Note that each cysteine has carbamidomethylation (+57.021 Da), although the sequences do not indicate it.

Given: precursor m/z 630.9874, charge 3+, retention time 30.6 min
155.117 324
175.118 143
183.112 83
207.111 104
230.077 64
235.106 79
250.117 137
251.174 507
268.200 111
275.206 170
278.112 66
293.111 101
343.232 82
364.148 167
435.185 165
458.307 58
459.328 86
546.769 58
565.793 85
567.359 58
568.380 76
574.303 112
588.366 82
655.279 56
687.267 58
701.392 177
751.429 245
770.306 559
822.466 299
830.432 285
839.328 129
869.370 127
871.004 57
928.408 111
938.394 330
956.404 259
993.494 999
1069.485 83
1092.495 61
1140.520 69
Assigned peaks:
275.206: y2
459.328: y4
588.366: y5
751.429: y6
822.466: y7
655.279: b5
770.306: b6
869.370: b7
435.185: b7(2+)
956.404: b8
1069.485: b9
1140.520: b10
938.394: b8-H2O
928.408: a8
364.148: internal AYE
Proposed peptide: GYRDYDVSLAYEAIKK
Confidence: 99%
Modifications: none | Molecular formula: C86H131N21O27 | Calculated monoisotopic mass: 1889.9523 Da | Share of listed intensity explained: 41% | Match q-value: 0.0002 | Protein match: Glycoside hydrolase family 2 (Fjoh_2714, A5FGD3) | Observed mass: 1889.940 Da | Stretches of unproven order: G1-Y5, A13-I14

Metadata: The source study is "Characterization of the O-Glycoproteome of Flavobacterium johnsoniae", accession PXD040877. Species sampled: Flavobacterium johnsoniae UW101. Recorded for this sample: strain: UW101; material: soluble fraction; extract: SDS-PAGE gel bands, trypsin digest. Cleaved with trypsin. Instrument of acquisition: Orbitrap Fusion Lumos.